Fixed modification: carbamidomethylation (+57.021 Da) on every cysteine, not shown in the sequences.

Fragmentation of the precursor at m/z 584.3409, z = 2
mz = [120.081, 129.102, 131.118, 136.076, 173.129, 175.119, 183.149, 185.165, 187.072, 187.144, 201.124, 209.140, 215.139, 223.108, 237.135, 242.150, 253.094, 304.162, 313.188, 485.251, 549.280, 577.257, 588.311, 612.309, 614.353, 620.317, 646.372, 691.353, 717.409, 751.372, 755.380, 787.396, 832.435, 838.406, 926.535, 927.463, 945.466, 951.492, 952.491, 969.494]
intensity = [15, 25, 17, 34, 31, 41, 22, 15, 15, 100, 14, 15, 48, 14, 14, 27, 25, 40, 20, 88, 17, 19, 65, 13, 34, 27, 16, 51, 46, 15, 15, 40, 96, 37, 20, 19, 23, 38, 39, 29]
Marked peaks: y6 = 614.353, y9 = 926.535, b2 = 242.150, b3 = 313.188, y1-H2O = 129.102
Possible sequences:
1. IQALQPELAGK 60%
2. SLLRRTHER 10%
More than one sequence is compatible with the scan.
Measured neutral mass: 1166.667 Da

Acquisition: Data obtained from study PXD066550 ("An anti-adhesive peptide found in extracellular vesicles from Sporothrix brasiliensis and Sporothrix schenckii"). organism=Sporothrix sp. Digestion was done with trypsin. Instrument: Orbitrap Exploris 480, HCD.